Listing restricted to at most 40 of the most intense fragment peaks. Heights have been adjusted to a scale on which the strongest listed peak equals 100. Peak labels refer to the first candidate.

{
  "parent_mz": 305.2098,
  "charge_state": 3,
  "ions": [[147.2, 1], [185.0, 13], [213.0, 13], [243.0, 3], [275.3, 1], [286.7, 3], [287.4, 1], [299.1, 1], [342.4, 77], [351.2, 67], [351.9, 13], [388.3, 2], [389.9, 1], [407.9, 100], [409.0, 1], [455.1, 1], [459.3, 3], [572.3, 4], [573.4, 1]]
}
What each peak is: y4 at 459.3, y5 at 572.3, y5(2+) at 286.7, y6(2+) at 351.2, y7(2+) at 407.9, b2 at 213.0, a2 at 185.0, b3 or y6-H2O(2+) at 342.4, y5+i at 573.4
Rank 1: VLELALKK, probability 99%
Mods: none
Elemental formula: C43H80N10O11
Intensity explained: 92%
Cleavages seen: 4 of 7
Neutral mass: 912.608 Da
Residues whose order the peaks leave open: A5-K8

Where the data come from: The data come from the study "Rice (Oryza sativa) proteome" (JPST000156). The sample was prepared from Oryza sativa. Recorded for this sample: material: undifferentiated cultured cells; extract: tryptic digest; fraction: IEF fraction 5. Proteolysis was carried out with trypsin. Acquired on LTQ Orbitrap. Low-resolution MS/MS; allow 0.5 m/z on fragment masses.